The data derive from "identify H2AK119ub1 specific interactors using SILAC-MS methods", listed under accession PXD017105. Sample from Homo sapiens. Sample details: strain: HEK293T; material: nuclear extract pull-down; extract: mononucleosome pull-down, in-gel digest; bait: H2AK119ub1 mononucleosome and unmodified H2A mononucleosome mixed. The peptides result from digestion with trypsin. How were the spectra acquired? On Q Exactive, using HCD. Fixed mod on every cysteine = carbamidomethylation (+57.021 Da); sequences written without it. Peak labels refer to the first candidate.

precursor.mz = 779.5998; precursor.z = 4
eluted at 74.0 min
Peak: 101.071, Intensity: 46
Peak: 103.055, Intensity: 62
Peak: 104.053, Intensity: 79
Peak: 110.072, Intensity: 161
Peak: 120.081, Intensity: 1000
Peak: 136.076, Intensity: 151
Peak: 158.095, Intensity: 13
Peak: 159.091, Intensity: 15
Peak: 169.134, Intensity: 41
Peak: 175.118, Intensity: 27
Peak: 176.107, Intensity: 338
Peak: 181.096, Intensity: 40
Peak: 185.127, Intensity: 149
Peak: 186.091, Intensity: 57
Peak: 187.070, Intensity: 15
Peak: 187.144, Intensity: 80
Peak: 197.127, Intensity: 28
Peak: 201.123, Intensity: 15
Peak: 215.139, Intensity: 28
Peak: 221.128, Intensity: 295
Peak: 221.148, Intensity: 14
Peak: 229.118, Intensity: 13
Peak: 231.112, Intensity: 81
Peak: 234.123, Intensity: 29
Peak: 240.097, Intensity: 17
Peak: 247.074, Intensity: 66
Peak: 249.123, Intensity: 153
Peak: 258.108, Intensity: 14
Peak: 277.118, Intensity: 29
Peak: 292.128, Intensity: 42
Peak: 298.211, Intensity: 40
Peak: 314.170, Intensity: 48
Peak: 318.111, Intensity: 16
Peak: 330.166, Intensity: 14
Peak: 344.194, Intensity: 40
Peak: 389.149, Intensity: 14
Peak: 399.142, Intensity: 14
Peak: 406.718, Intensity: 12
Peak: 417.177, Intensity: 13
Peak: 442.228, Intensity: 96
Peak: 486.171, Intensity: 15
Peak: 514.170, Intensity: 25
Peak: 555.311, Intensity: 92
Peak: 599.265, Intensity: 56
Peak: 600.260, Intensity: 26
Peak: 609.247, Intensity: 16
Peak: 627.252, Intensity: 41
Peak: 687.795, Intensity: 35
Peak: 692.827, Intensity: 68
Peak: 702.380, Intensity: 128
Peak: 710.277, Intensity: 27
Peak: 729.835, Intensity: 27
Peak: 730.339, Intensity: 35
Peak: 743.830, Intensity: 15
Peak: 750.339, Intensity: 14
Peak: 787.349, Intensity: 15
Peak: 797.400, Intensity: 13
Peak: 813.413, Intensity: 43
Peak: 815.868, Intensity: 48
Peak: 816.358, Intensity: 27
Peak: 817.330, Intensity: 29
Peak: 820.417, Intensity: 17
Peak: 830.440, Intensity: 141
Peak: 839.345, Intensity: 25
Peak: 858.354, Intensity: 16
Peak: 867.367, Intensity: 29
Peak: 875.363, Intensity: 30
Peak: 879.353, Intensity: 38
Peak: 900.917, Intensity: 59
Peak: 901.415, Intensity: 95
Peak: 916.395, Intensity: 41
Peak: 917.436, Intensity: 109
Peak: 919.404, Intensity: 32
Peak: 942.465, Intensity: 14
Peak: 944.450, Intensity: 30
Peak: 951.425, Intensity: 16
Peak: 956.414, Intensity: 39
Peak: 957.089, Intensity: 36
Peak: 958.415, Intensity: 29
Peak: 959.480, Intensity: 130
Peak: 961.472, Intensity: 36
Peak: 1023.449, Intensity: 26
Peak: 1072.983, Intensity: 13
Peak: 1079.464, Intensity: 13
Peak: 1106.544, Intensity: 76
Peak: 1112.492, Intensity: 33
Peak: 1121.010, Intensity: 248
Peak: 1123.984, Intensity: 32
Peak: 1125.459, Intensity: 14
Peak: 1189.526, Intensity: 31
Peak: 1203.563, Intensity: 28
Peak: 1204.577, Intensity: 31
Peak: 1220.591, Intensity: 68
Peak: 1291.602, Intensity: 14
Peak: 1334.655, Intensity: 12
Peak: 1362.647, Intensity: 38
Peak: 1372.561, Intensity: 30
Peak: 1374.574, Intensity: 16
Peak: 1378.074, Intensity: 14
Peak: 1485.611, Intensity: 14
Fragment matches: nothing assigned
Match: unknown
Precursor neutral mass: 3114.370 Da